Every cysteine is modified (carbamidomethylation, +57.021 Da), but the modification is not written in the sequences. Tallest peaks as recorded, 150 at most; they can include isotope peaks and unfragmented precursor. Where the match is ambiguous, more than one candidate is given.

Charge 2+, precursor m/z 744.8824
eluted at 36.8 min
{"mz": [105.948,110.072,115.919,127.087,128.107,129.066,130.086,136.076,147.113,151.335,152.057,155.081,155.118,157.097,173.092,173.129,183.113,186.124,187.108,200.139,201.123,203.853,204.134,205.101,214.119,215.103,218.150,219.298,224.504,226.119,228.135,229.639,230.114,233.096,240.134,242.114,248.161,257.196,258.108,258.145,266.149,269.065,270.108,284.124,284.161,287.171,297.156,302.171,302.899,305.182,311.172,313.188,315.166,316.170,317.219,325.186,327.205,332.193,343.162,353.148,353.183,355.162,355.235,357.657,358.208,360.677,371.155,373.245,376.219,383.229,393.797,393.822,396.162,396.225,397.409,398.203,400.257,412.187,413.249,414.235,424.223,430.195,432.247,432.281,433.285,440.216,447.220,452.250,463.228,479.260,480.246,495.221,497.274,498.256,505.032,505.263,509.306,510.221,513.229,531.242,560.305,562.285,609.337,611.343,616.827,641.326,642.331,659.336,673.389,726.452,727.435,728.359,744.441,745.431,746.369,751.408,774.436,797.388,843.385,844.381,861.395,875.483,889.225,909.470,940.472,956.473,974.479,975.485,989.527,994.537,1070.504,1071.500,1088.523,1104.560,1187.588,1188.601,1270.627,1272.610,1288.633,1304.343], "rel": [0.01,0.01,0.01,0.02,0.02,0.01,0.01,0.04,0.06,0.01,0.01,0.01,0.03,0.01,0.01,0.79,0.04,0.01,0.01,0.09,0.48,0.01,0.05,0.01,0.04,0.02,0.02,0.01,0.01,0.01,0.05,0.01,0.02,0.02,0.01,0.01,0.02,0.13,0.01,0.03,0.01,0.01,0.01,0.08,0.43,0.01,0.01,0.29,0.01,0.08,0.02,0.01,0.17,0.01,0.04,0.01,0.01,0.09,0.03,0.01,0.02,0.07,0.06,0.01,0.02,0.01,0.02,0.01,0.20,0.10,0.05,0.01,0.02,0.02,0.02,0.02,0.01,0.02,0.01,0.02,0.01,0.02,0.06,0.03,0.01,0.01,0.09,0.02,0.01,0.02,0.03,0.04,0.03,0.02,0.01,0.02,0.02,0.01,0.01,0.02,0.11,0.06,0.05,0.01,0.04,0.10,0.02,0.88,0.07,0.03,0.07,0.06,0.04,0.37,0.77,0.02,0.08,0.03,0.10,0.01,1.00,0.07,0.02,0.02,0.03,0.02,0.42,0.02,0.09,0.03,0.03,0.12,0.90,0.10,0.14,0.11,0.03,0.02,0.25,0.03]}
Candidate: TVTVNIDSPGEAGTK - 0.99
Chemical formula: C62H105N17O25
Backbone bonds with an ion: 12 of 14
Neutral mass: 1487.750 Da
Residues whose order the peaks leave open: T1-V2, D7-S8
Fragment matches: 861.395 = y(9), 1088.523 = y(11), 659.336 = y(7), 173.129 = a(2), 201.123 = b(2), 284.161 = b(3)-H2O, 974.479 = y(10), 302.171 = b(3), 1288.633 = y(13), 376.219 = y(4), 315.166 = int(TVN), 1187.588 = y(12), 1071.500 = y(11)-NH3, 1188.601 = y(12) isotope, 641.326 = y(7)-H2O, 383.229 = b(4)-H2O, 843.385 = y(9)-H2O, 200.139 = int(NI-CO), 284.124 = int(PGE), 305.182 = y(3), 355.162 = int(PGEA), 728.359 = y(8)-H2O, 562.285 = y(6), 147.113 = y(1), 228.135 = int(NI), 214.119 = int(VN), 183.113 = b(2)-H2O, 343.162 = int(NID), 1070.504 = y(11)-H2O, 1270.627 = y(13)-H2O, 497.274 = b(5)-H2O, 358.208 = y(4)-H2O, 909.470 = b(9)-H2O, 498.256 = b(5)-NH3, 505.263 = y(5), 414.235 = int(VTVN), 956.473 = y(10)-H2O, 975.485 = y(10) isotope, 430.195 = int(NIDS), 248.161 = y(2), 127.087 = int(PG-CO), 230.114 = int(AGT), 642.331 = y(7)-H2O isotope, 371.155 = int(SPGE), 611.343 = b(6)-NH3, 297.156 = int(TVN-H2O), 130.086 = y(1)-NH3, 287.171 = y(3)-H2O, 513.229 = int(PGEAGT), 327.205 = int(VNI), 242.114 = int(SPG), 258.108 = int(GEA), 186.124 = int(VN-CO), 155.081 = int(PG), 129.066 = int(AG), 844.381 = y(9)-H2O isotope, 316.170 = int(TVN) isotope

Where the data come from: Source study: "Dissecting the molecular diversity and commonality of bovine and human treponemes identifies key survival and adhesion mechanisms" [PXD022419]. Recorded for this sample: organism: Treponema phagedenis; material: cell pellet. Digestion: trypsin. Instrument of acquisition: Q Exactive.